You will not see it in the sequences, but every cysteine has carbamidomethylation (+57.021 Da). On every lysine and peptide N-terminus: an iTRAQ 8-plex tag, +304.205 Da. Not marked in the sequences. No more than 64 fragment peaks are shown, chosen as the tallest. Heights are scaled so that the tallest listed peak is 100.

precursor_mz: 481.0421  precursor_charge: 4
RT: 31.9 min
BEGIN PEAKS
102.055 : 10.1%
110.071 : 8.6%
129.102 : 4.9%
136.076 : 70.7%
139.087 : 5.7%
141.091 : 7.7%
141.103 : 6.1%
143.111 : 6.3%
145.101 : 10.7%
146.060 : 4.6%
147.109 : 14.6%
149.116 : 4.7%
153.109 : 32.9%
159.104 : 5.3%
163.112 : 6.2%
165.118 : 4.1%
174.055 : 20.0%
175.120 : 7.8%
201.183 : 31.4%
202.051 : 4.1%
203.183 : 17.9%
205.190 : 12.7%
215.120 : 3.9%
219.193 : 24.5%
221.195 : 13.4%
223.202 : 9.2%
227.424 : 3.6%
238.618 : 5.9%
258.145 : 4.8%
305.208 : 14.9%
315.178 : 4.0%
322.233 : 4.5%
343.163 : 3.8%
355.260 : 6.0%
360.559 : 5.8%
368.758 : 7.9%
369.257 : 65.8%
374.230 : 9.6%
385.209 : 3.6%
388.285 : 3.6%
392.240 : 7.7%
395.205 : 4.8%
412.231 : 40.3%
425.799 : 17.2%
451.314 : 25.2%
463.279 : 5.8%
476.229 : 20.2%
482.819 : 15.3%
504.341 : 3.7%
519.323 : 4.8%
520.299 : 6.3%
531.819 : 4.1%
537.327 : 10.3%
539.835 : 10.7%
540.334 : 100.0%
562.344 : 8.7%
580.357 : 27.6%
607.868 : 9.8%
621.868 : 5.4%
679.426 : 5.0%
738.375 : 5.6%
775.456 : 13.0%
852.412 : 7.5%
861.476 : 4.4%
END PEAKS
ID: KINDYVEK, almost certain
Formula: C66[13C]21H145N20[15N]3O24
Calculated mass: 1920.1448 Da
Mass error: -2.9 ppm
Annotated peaks:
540.334 → b4(2+)
136.076 → Y immonium
369.257 → b1(2+)
580.357 → y2
451.314 → y1
425.799 → b2(2+)
482.819 → b3(2+)
305.208 → tag ion
102.055 → E immonium
562.344 → y2-18
621.868 → b5(2+)
679.426 → y3
531.819 → b4-17(2+)

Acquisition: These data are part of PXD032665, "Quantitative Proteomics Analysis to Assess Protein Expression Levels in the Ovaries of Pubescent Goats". This sample is of Capra hircus origin. Conditions of this sample: strain: Anhui white goat; material: ovary; itraq mix: prepubertal and pubertal ovaries. Enzyme: trypsin. For these measurements the instrument was Q Exactive HF.